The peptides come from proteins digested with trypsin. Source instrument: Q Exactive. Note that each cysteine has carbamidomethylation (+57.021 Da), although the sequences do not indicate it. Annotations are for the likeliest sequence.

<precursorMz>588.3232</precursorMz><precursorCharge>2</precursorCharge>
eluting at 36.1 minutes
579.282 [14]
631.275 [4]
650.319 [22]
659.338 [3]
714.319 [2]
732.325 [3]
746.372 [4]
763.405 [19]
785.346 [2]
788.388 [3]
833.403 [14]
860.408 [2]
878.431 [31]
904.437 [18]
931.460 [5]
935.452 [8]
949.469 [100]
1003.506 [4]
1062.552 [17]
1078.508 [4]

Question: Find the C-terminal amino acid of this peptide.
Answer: Lysine [K].

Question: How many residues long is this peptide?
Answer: The peptide is 11 residues long.

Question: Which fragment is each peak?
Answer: 579.282 y5 | 650.319 y6 | 763.405 y7 | 878.431 y8 | 949.469 y9 | 1062.552 y10 | 746.372 y7-NH3 | 931.460 y9-H2O

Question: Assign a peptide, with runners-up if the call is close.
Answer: LLADLAMETAK
P(correct): 99%
Not ruled out: none found

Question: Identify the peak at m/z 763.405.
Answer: m/z 763.405 is assigned as y7, that is, the last 7 residues (LAMETAK), charge 1+.

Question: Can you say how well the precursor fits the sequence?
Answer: Calculated m/z 588.3207 implies an error of +4.3 ppm.

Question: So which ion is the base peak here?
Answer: What appears at m/z 949.469 is y9, namely the last 9 residues (ADLAMETAK), charge 1+.

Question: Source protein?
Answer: Heme-binding-like protein At3g10130, chloroplastic (At3g10130, Q9SR77), residues 81 to 91; it is shared, with other genes numbering 2.